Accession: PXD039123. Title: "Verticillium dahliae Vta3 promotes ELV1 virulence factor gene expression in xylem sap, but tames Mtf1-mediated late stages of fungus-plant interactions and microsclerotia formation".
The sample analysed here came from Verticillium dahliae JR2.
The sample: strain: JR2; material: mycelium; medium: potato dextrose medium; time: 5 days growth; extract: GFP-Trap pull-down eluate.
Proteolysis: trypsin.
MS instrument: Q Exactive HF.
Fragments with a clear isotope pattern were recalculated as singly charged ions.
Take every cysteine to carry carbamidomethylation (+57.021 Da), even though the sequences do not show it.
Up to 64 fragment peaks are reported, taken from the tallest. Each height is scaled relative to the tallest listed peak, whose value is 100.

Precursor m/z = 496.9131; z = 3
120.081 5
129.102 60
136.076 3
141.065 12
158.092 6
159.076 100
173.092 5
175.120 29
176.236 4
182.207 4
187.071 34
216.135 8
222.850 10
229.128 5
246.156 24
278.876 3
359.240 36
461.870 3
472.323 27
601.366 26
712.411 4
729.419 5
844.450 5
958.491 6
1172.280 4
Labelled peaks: {"158.092": "y1-NH3+", "159.076": "a2+", "175.120": "y1+", "187.071": "b2+", "216.135": "SK internal", "229.128": "y2-NH3+", "246.156": "y2+", "359.240": "y3+", "472.323": "y4+", "601.366": "y5+", "729.419": "y6+", "844.450": "y7+", "958.491": "y8+"}
Sequence: DAESKNDQEILAR
Est. probability: 99%
Other candidates: nothing close
Modified residues: none | Calculated monoisotopic mass: 1487.7216 Da | Mass error: -2.8 ppm | Explained intensity: 73% | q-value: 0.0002 | Neutral mass: 1487.717 Da